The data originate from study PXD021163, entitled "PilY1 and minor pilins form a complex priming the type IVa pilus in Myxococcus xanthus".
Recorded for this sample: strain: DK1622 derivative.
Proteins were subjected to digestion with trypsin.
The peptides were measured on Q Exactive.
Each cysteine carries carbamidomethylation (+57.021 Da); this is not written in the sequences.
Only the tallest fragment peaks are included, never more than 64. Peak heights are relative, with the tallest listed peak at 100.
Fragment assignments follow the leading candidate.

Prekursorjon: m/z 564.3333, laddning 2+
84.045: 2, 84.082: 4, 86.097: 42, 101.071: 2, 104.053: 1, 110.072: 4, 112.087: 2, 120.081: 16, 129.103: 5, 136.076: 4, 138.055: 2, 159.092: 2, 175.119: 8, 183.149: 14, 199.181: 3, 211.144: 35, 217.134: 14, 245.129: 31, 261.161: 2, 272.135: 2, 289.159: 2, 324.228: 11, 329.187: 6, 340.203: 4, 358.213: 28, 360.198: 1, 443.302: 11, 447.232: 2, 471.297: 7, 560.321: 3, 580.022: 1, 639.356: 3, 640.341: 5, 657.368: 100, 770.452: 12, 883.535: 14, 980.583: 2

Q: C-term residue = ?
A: R, arginine.

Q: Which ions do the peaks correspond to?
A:
y1 +R	175.119
y2 +N	289.159
y3 +A	360.198
y4 +S	447.232
y5 +L	560.321
y6 +P	657.368
y6^2	329.187
y7 +I	770.452
y8 +L	883.535
y9 +P	980.583
b2 +FP	245.129
b3 +L	358.213
b4 +I	471.297
y2-NH3	272.135
y6-H2O	639.356
y6-NH3	640.341
b3-H2O	340.203
a2	217.134
a4	443.302
internal-PL-CO	183.149
internal-PL	211.144
internal-PLI	324.228
imm(L/I)	86.097
imm(R-NH3)	112.087
imm(F)	120.081

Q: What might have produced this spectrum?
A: FPLIPLSANR (confidence 99%)

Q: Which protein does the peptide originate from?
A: Acyl-CoA dehydrogenase (MXAN_4671, Q1D3D6), residues 524 to 533.

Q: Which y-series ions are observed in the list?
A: y1, y2, y3, y4, y5, y6, y7, y8 and y9.